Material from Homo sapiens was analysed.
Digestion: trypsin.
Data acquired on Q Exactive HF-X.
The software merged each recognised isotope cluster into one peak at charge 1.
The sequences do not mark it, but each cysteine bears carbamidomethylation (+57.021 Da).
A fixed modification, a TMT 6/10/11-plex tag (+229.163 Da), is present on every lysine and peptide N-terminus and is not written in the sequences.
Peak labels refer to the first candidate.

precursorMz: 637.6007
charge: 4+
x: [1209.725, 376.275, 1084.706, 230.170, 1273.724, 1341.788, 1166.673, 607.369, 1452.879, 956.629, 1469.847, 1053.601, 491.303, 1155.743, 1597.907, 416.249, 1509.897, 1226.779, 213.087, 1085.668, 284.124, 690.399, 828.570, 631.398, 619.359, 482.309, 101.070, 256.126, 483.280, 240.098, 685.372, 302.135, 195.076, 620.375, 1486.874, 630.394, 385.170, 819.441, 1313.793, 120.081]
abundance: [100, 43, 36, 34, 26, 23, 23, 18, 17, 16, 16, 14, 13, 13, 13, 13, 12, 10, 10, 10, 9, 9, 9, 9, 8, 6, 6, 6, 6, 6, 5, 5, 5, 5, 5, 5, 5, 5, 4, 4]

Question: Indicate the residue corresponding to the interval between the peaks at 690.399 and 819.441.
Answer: Measured gap 129.042 versus residue mass 129.043: a match to glutamate (E).

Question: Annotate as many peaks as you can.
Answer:
* 376.275 = y1 +K
* 491.303 = y2 +D
* 619.359 = y3 +Q
* 690.399 = y4 +A
* 819.441 = y5 +E
* 828.570 = b3 +QKL
* 956.629 = b4 +Q
* 1085.668 = b5 +E
* 607.369 = b6 2+ +Q
* 1341.788 = b7 +Q
* 1469.847 = b8 +Q
* 1597.907 = b9 +Q
* 1313.793 = a7
* 101.070 = imm. Q
* 230.170 = intact tag

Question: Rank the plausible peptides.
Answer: QKLQEQQQQMEAQDK (99%)